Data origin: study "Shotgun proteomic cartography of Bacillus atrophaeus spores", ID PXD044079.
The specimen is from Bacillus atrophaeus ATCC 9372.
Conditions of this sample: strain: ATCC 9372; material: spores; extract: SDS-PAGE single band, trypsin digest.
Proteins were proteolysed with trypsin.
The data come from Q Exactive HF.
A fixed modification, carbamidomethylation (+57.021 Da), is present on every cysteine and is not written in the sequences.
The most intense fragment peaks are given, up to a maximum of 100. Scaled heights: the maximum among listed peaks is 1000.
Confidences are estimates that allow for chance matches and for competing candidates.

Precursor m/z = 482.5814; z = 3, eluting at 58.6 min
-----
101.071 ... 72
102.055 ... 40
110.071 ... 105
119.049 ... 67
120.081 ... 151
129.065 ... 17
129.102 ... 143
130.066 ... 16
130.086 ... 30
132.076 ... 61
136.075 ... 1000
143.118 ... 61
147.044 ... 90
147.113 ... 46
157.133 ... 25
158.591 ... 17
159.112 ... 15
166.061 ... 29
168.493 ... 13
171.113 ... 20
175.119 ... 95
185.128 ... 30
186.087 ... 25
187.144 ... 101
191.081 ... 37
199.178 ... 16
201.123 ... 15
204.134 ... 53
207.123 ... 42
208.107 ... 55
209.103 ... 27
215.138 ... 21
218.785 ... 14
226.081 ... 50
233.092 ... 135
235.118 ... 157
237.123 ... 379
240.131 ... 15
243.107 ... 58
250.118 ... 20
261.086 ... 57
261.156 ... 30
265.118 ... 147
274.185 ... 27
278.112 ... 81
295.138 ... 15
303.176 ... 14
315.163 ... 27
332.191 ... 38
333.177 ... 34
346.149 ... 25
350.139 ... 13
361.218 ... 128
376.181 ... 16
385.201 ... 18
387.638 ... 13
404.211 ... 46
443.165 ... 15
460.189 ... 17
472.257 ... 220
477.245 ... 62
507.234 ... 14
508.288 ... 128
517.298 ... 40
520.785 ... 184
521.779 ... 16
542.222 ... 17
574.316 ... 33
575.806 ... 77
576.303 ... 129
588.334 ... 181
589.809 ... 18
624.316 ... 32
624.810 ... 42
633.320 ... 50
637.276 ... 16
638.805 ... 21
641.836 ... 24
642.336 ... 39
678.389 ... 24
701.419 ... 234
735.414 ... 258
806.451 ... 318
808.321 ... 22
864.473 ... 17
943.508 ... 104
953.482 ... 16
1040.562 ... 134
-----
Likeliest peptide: YNQPHAGGLFSVR (confident, 99%)
Calculated monoisotopic mass: 1444.7211 Da; Mass error: +0.8 ppm; Share of listed intensity explained: 57%; Bond coverage: 11 of 12; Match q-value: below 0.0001
Explained peaks: 101.071 is immonium Q, 110.071 is immonium H, 120.081 is immonium F, 129.065 is internal AG, 136.075 is immonium Y, 143.118 is internal GL-CO, 171.113 is internal GL, 175.119 is y1, 186.087 is internal AGG, 207.123 is internal PH-CO, 209.103 is internal HA, 235.118 is internal PH, 243.107 is internal NQ, 250.118 is a2, 261.086 is b2-NH3, 274.185 is y2, 278.112 is b2, 361.218 is y3, 472.257 is y9++, 508.288 is y4, 520.785 is y10++, 575.806 is y11-H2O++, 576.303 is y11-NH3++, 633.320 is y12-NH3++, 641.836 is y12++, 678.389 is y6, 735.414 is y7, 806.451 is y8, 943.508 is y9, 1040.562 is y10